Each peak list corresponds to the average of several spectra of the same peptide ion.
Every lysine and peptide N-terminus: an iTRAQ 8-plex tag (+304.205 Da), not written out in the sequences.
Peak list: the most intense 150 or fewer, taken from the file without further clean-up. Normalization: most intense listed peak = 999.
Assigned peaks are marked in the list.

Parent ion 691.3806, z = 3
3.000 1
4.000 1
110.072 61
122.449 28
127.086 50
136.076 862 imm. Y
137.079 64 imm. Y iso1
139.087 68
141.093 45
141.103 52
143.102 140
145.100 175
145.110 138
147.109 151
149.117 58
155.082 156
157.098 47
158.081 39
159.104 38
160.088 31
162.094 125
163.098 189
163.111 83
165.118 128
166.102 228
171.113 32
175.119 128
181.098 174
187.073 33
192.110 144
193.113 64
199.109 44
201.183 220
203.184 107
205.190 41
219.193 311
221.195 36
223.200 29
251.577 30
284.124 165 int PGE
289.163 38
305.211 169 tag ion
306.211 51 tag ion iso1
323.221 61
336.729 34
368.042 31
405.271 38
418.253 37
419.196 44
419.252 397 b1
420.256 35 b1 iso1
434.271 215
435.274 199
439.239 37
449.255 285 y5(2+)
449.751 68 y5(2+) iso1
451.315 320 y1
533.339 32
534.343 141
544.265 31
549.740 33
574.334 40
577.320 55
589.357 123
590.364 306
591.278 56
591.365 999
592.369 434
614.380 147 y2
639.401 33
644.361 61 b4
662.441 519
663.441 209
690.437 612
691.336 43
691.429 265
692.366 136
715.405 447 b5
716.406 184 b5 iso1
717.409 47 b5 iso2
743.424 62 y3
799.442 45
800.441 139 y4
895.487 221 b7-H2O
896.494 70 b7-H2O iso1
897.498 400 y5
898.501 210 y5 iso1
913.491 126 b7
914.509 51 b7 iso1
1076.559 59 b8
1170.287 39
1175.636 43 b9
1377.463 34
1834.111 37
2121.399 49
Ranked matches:
* NPAGAPTYVPGEYK (confident)
Formula: C81[13C]14H146N22[15N]2O27
Calculated mass: 2071.1200 Da
Species: Escherichia coli
Order taken from the database: P2-G4, P6-T7

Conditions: Organism of origin: Escherichia coli. Tandem mass spectra were obtained by HCD.